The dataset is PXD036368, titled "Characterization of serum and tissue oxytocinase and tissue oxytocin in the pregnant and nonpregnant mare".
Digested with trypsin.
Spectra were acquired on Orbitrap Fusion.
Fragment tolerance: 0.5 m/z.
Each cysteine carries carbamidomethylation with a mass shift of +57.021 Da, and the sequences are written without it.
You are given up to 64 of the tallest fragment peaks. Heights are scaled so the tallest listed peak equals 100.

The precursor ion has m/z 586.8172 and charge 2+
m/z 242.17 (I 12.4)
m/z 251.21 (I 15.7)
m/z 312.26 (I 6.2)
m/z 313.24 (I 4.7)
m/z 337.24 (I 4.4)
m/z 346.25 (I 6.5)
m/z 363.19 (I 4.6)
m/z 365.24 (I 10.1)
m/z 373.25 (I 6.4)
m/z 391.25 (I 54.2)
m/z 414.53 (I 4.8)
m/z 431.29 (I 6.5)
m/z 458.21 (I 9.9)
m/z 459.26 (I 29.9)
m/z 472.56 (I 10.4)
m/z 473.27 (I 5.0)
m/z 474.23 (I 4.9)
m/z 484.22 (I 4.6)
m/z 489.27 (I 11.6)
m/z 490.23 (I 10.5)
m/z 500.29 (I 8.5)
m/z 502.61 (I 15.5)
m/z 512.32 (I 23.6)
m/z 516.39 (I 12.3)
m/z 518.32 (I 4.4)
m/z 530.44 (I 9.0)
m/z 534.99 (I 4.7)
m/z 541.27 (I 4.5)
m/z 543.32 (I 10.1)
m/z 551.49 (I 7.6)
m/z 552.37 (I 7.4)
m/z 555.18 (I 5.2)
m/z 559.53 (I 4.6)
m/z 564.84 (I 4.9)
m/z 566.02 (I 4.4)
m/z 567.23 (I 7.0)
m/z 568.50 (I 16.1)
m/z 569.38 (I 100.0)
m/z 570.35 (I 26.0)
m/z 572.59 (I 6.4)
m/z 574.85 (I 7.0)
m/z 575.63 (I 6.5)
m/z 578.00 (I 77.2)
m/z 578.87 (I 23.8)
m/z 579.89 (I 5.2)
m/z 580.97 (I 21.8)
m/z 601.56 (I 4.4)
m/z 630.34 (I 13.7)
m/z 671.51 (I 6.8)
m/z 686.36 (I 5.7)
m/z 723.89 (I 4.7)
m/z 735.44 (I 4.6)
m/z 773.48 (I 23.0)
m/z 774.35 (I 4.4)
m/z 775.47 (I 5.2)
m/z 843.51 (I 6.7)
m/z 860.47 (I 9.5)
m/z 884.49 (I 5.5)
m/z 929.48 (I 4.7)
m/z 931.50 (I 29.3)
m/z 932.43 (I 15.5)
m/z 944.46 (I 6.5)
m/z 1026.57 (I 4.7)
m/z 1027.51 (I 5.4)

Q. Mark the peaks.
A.
242.17 b2
313.24 b3
484.22 y4-H2O
530.44 y10(2+)
555.18 b6-NH3
578.00 parent-H2O(2+)
773.48 y7
774.35 y7 iso1
843.51 y8-NH3
860.47 y8
931.50 y9
932.43 y9 iso1

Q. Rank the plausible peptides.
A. LQASGDVLVDR
Reliability: strong, 90%
Other candidates: none close

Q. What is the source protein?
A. Collectin-12 (COLEC12, A0A3Q2HGB8), residues 192 to 202.

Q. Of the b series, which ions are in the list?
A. b2 and b3.

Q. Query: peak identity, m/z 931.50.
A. m/z 931.50 is identified as y9, representing the last 9 residues (ASGDVLVDR), charge 1+.